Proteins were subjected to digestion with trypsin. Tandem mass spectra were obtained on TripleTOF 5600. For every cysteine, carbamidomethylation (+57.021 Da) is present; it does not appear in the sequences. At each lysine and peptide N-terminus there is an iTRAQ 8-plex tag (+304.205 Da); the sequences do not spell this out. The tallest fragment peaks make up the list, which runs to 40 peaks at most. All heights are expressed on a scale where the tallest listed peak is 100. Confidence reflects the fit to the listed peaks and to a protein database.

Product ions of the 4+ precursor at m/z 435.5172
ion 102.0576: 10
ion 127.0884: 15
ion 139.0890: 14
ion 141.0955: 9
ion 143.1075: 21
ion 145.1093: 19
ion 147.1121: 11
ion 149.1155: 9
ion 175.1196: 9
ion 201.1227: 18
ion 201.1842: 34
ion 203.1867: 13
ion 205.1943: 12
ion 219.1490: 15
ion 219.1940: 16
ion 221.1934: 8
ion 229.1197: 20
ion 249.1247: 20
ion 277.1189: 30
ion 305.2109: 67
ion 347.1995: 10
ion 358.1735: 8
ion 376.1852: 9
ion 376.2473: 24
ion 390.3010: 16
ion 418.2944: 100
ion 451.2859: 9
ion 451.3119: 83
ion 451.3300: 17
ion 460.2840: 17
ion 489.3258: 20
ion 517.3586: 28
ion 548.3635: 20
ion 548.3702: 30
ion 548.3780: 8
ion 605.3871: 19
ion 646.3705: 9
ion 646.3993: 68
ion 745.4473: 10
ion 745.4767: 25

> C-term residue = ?
That is lysine (K).

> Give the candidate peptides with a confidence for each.
IVEVFEIGPK
Conf.: 0.99

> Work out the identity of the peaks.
{"305.2109": "whole tag", "358.1735": "internal-EVF-H2O", "376.1852": "internal-EVF", "390.3010": "a1", "418.2944": "b1", "451.3119": "y1", "517.3586": "b2", "548.3702": "y2", "605.3871": "y3", "646.3993": "b3", "745.4767": "b4"}

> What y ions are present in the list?
y1, y2 and y3.